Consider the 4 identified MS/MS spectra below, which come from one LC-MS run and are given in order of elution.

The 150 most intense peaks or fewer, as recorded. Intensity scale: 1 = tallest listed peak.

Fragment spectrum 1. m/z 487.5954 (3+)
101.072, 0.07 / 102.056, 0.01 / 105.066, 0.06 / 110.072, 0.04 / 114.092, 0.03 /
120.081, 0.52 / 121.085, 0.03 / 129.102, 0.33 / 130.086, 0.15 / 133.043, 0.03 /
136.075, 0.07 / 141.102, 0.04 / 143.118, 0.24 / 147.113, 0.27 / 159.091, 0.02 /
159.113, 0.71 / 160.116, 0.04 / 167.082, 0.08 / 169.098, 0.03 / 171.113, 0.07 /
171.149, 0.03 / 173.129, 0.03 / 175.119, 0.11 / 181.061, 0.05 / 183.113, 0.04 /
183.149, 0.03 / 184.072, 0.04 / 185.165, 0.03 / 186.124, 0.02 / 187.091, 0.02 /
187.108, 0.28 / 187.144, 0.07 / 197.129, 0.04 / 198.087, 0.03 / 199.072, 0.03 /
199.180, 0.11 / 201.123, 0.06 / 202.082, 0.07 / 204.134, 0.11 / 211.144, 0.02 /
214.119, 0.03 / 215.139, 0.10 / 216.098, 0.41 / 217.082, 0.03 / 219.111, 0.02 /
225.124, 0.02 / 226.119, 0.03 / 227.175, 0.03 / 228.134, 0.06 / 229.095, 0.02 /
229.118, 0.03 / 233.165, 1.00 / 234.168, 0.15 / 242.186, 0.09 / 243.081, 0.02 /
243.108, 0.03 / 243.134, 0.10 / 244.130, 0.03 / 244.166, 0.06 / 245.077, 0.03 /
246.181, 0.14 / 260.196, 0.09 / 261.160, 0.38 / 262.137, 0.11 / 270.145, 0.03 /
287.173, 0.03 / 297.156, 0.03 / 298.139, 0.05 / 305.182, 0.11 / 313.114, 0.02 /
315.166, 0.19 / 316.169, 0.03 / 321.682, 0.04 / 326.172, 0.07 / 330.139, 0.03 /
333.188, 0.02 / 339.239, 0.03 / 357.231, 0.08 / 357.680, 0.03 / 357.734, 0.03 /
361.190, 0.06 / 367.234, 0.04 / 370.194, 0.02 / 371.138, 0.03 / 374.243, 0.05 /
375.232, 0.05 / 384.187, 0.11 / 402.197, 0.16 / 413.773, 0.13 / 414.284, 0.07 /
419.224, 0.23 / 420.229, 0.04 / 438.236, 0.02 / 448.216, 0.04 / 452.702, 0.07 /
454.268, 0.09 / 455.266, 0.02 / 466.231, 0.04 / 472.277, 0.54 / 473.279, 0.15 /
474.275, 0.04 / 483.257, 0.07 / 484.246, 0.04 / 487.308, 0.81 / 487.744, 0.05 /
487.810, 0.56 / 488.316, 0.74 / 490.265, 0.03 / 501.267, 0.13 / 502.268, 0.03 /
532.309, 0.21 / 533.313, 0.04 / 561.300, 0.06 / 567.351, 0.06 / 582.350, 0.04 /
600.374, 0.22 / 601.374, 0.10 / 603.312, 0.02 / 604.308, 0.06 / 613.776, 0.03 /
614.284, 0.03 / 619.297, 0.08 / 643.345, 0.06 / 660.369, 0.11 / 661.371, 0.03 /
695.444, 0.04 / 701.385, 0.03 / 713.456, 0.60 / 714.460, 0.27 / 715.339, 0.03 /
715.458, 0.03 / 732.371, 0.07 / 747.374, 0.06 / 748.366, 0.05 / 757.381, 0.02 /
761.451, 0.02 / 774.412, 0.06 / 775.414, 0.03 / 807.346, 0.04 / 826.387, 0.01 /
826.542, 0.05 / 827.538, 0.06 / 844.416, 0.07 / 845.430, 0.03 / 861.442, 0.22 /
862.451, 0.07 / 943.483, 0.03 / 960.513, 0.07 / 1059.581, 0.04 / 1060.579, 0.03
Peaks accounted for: 147.113 (y1 +K) | 204.134 (y2 +G) | 305.182 (y3 +T) | 419.224 (y4 +N) | 532.309 (y5 +L) | 660.369 (y6 +Q) | 774.412 (y7 +N) | 861.442 (y8 +S) | 960.513 (y9 +V) | 1059.581 (y10 +V) | 187.108 (b2 +SV) | 402.197 (b4 +SQ) | 501.267 (b5 +V) | 129.102 (y1-H2O) | 130.086 (y1-NH3) | 186.124 (y2-H2O) | 287.173 (y3-H2O) | 643.345 (y6-NH3) | 321.682 (y6-H2O^2+) | 757.381 (y7-NH3) | 844.416 (y8-NH3) | 943.483 (y9-NH3) | 169.098 (b2-H2O) | 384.187 (b4-H2O) | 483.257 (b5-H2O) | 159.113 (a2) | 297.156 (int. VSQ-H2O) | 315.166 (int. VSQ) | 330.139 (int. SNQ) | 101.072 (imm(Q)) | 160.116 (a2 isotope) | 316.169 (int. VSQ isotope) | 420.229 (y4 isotope) | 502.268 (b5 isotope) | 533.313 (y5 isotope) | 661.371 (y6 isotope) | 775.414 (y7 isotope) | 862.451 (y8 isotope) | 1060.579 (y10 isotope)
Sequence: SVSQVVSNQLNTGK (highly likely)
Mods: none
Molecular formula: C60H105N19O23
Calculated monoisotopic mass: 1459.7631 Da
Error: +0.9 ppm
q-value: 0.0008
Measured neutral mass: 1459.764 Da
Order not shown by the fragments: S1-V2, S3-Q4

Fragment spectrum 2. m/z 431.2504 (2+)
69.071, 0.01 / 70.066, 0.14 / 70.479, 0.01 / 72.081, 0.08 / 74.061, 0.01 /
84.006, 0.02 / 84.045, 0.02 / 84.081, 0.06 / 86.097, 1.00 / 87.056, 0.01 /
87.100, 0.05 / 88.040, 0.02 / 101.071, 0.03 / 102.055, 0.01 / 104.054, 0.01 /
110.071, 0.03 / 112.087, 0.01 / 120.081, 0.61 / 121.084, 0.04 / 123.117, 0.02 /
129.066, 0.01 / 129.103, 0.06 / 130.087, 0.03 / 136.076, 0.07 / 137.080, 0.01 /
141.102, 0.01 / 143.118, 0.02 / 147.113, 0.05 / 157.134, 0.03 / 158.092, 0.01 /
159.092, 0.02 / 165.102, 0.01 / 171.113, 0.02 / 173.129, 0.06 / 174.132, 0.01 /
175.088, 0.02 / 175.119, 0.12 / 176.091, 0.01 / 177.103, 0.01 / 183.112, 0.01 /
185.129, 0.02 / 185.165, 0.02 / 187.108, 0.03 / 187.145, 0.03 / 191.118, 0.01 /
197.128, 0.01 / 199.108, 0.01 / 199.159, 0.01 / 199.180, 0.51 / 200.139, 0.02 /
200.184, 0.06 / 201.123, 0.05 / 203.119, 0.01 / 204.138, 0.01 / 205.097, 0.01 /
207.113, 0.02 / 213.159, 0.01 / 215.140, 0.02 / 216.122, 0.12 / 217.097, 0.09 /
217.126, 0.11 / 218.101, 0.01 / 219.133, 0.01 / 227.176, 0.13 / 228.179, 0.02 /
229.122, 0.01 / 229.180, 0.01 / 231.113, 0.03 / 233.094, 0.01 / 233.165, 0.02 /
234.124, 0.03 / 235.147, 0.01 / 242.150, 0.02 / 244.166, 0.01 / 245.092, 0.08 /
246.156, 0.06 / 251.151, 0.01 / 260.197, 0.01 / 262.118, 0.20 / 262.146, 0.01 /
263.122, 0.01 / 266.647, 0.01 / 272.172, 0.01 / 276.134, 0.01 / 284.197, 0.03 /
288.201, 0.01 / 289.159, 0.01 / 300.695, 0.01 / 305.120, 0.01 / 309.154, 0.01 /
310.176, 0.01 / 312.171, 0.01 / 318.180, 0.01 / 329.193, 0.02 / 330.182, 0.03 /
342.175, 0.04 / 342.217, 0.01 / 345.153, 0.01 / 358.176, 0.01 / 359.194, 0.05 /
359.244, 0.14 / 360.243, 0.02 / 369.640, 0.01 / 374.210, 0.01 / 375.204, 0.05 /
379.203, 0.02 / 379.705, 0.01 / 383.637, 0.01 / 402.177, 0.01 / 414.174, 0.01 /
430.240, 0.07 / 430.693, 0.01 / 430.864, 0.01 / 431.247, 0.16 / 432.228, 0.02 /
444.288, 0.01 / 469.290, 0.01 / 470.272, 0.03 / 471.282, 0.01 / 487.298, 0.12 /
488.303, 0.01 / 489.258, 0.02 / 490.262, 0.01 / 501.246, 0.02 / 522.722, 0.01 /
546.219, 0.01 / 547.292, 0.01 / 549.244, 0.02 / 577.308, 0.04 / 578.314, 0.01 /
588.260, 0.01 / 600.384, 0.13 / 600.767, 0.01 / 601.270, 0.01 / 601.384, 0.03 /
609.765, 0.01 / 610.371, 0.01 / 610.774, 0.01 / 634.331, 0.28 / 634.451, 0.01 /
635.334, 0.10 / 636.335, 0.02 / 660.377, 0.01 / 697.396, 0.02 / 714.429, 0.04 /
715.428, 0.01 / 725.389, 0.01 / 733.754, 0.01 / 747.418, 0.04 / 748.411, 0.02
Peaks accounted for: 175.119 (y1 +R) | 246.156 (y2 +A) | 359.244 (y3 +L) | 487.298 (y4 +Q) | 600.384 (y5 +L) | 300.695 (y5^2+) | 714.429 (y6 +N) | 262.118 (b2 +FN) | 375.204 (b3 +L) | 158.092 (y1-NH3) | 342.217 (y3-NH3) | 469.290 (y4-H2O) | 470.272 (y4-NH3) | 697.396 (y6-NH3) | 245.092 (b2-NH3) | 358.176 (b3-NH3) | 234.124 (a2) | 157.134 (int. LA-CO) | 185.129 (int. LA) | 242.150 (int. LQ) | 84.045 (imm(Q-NH3)) | 86.097 (imm(L/I)) | 87.056 (imm(N)) | 101.071 (imm(Q)) | 112.087 (imm(R-NH3)) | 120.081 (imm(F)) | 87.100 (imm(L/I) isotope) | 121.084 (imm(F) isotope) | 263.122 (b2 isotope) | 488.303 (y4 isotope) | 601.384 (y5 isotope) | 715.428 (y6 isotope)
Sequence: FNLQLAR (almost certain)
Mods: none
Molecular formula: C39H64N12O10
Calculated monoisotopic mass: 860.4868 Da
Error: -0.7 ppm
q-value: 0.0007
Measured neutral mass: 860.486 Da
Order not shown by the fragments: none

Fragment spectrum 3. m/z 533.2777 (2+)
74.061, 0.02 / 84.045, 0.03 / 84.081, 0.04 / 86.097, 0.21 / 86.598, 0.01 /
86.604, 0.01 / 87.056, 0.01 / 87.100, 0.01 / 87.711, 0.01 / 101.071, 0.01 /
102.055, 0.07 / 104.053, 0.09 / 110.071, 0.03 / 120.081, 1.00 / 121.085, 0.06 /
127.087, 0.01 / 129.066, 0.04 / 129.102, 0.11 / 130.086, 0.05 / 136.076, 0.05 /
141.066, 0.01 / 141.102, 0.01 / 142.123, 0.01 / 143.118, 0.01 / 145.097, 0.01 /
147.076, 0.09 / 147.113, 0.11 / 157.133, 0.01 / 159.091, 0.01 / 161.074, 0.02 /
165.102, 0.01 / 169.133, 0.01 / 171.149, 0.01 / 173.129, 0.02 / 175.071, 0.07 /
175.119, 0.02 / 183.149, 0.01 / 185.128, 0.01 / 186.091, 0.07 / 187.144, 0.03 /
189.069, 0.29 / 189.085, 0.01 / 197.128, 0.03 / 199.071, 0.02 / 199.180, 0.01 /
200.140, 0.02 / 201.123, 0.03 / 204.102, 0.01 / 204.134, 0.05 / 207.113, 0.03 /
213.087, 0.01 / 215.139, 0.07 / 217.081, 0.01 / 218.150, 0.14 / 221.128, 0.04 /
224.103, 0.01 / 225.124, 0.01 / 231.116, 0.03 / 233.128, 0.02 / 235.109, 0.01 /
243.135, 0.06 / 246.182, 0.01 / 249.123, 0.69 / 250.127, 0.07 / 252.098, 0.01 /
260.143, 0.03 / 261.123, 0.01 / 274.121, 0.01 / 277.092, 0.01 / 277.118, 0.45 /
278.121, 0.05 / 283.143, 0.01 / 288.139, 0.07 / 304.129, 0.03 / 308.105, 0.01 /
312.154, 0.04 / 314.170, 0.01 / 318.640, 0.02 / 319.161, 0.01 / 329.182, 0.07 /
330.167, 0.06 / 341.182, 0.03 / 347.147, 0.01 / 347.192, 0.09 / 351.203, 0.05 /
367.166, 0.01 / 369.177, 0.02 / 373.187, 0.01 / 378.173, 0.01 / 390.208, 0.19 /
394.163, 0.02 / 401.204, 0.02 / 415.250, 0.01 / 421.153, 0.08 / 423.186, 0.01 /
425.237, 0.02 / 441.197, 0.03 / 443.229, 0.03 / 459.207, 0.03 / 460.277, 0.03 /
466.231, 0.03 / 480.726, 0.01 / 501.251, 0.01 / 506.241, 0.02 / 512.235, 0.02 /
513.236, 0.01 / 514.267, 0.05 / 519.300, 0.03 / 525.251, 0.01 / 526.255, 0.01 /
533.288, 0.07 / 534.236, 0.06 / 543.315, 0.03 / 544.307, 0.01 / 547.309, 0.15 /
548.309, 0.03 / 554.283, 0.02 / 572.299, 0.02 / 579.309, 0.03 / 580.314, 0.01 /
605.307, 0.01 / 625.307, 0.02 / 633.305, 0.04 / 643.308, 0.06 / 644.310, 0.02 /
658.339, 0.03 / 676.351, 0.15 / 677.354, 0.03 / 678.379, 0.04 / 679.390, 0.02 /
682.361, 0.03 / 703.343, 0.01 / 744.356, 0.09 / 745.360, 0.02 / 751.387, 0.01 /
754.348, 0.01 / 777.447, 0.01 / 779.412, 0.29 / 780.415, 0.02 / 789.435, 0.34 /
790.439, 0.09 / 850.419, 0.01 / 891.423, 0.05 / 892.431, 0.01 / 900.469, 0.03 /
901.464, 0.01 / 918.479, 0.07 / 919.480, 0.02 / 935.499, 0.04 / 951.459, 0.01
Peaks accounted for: 147.113 (y1 +K) | 218.150 (y2 +A) | 347.192 (y3 +E) | 460.277 (y4 +I) | 547.309 (y5 +S) | 676.351 (y6 +E) | 789.435 (y7 +L) | 918.479 (y8 +E) | 277.118 (b2 +FE) | 129.102 (y1-H2O) | 130.086 (y1-NH3) | 200.140 (y2-H2O) | 201.123 (y2-NH3) | 329.182 (y3-H2O) | 330.167 (y3-NH3) | 658.339 (y6-H2O) | 900.469 (y8-H2O) | 249.123 (a2) | 189.085 (int. ES-CO) | 199.071 (int. ES-H2O) | 215.139 (int. EL-CO) | 217.081 (int. ES) | 225.124 (int. EL-H2O) | 243.135 (int. EL) | 314.170 (int. IEA) | 401.204 (int. SIEA) | 459.207 (int. ELES) | 84.045 (imm(E-H2O)) | 84.081 (imm(K-NH3)) | 86.097 (imm(L/I)) | 102.055 (imm(E)) | 120.081 (imm(F)) | 121.085 (imm(F) isotope) | 250.127 (a2 isotope) | 278.121 (b2 isotope) | 548.309 (y5 isotope) | 677.354 (y6 isotope) | 790.439 (y7 isotope) | 919.480 (y8 isotope)
Sequence: FELESIEAK (almost certain)
Mods: none
Molecular formula: C48H76N10O17
Calculated monoisotopic mass: 1064.5390 Da
Error: +1.7 ppm
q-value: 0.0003
Measured neutral mass: 1064.541 Da
Order not shown by the fragments: none
Probable co-eluting peptide: SSFTEYFGK/2 at m/z 533.25, with 175.071 (b2) | 204.134 (y2) | 351.203 (y3) | 423.186 (b4) | 514.267 (y4) | 643.308 (y5) | 744.356 (y6) | 891.423 (y7)

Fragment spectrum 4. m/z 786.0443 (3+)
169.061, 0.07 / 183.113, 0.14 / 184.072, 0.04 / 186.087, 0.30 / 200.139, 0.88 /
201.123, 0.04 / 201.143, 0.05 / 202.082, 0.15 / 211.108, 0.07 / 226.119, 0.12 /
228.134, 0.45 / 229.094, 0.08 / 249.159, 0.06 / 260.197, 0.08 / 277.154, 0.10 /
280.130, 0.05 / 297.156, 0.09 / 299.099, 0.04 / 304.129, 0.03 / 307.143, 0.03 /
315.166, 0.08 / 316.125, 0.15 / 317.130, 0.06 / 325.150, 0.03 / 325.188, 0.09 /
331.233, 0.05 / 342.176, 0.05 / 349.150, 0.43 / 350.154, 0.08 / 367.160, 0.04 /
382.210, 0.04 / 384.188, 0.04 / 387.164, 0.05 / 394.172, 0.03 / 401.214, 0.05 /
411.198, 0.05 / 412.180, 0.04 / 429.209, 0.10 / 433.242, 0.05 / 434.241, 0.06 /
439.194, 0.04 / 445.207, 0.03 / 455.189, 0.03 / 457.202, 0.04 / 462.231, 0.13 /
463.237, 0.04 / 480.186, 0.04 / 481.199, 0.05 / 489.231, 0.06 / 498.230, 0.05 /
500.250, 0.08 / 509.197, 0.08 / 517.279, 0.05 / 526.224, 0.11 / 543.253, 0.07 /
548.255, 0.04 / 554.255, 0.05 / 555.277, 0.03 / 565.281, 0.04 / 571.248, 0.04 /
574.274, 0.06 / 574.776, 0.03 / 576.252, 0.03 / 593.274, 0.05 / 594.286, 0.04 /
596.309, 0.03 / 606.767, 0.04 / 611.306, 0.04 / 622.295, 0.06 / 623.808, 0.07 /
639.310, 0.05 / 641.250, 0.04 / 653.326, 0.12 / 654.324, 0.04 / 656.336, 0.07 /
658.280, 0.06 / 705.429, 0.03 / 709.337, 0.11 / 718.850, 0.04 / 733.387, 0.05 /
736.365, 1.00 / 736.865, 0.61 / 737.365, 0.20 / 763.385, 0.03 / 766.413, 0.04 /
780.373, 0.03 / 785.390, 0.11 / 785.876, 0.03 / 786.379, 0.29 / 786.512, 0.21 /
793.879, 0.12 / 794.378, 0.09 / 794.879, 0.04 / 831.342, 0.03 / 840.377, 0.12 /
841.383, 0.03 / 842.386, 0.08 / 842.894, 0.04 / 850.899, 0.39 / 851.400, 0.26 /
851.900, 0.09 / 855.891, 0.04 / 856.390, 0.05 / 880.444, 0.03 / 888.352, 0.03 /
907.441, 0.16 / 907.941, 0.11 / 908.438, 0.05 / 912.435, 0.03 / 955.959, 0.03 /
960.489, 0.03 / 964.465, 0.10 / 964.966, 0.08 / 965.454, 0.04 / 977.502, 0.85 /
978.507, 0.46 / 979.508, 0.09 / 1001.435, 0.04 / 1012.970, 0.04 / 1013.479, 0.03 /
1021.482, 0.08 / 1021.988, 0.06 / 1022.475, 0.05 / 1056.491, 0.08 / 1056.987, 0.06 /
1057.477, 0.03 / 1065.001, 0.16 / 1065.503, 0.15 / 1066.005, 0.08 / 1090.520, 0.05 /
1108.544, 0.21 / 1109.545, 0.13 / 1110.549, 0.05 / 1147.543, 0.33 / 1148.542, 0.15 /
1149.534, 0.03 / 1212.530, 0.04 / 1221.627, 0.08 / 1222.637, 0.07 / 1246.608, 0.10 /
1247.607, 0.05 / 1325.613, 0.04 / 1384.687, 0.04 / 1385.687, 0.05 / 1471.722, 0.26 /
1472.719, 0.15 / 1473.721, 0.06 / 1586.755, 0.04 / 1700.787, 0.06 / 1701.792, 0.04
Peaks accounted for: 260.197 (y2 +IK) | 331.233 (y3 +A) | 709.337 (y6 +SC(+57.02)M) | 840.377 (y7 +M) | 1090.520 (y9 +IH) | 1147.543 (y10 +G) | 574.274 (y10^2+) | 1246.608 (y11 +V) | 623.808 (y11^2+) | 1471.722 (y13 +PQ) | 736.365 (y13^2+) | 1586.755 (y14 +D) | 793.879 (y14^2+) | 1700.787 (y15 +N) | 850.899 (y15^2+) | 907.441 (y16^2+ +I) | 964.465 (y17^2+ +N) | 1021.482 (y18^2+ +N) | 1065.001 (y19^2+ +S) | 228.134 (b2 +NL) | 315.166 (b3 +S) | 429.209 (b4 +N) | 543.253 (b5 +N) | 656.336 (b6 +I) | 842.386 (y15-NH3^2+) | 1012.970 (y18-NH3^2+) | 1056.491 (y19-NH3^2+) | 211.108 (b2-NH3) | 297.156 (b3-H2O) | 411.198 (b4-H2O) | 412.180 (b4-NH3) | 526.224 (b5-NH3) | 639.310 (b6-NH3) | 200.139 (a2) | 401.214 (a4) | 780.373 (p-NH3^3+) | 183.113 (int. LS-H2O) | 184.072 (int. SN-H2O) | 201.123 (int. LS) | 202.082 (int. SN) | 226.119 (int. PQ) | 229.094 (int. NN) | 316.125 (int. SNN) | 325.188 (int. PQV) | 342.176 (int. NNI) | 382.210 (int. PQVG) | 455.189 (int. NDPQ) | 457.202 (int. NIND) | 201.143 (a2 isotope) | 317.130 (int. SNN isotope) | 574.776 (y10^2+ isotope) | 736.865 (y13^2+ isotope) | 737.365 (y13^2+ 2nd isotope) | 794.378 (y14^2+ isotope) | 794.879 (y14^2+ 2nd isotope) | 841.383 (y7 isotope) | 842.894 (y15-NH3^2+ isotope) | 851.400 (y15^2+ isotope) | 851.900 (y15^2+ 2nd isotope) | 907.941 (y16^2+ isotope) | 908.438 (y16^2+ 2nd isotope) | 964.966 (y17^2+ isotope) | 1013.479 (y18-NH3^2+ isotope) | 1021.988 (y18^2+ isotope) | 1056.987 (y19-NH3^2+ isotope) | 1065.503 (y19^2+ isotope) | 1066.005 (y19^2+ 2nd isotope) | 1148.542 (y10 isotope) | 1247.607 (y11 isotope) | 1472.719 (y13 isotope) | 1473.721 (y13 2nd isotope) | 1701.792 (y15 isotope)
Sequence: NLSNNINDPQVGIHMSC(+57.02)MAIK (almost certain)
Mods: carbamidomethylation on C17
Molecular formula: C97H162N30O32S3
Calculated monoisotopic mass: 2355.1134 Da
Error: -1.0 ppm
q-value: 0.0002
Measured neutral mass: 2355.111 Da
Order not shown by the fragments: N1-L2, P9-Q10, I13-H14, S16-M18, I20-K21
Probable co-eluting peptide: GQYLMPNIGYGSAAK/2 at m/z 785.39, with 186.087 (b2) | 349.150 (b3) | 433.242 (y5) | 462.231 (b4) | 593.274 (b5) | 653.326 (y7) | 766.413 (y8) | 977.502 (y10) | 1108.544 (y11) | 1221.627 (y12) | 1384.687 (y13)

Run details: Biological source: Psylliodes chrysocephalus. Recorded for this sample: material: whole body, adult females (pool of 4). The protein sample was treated with trypsin for digestion. Peptides were fragmented with HCD and the spectra were recorded on Q Exactive.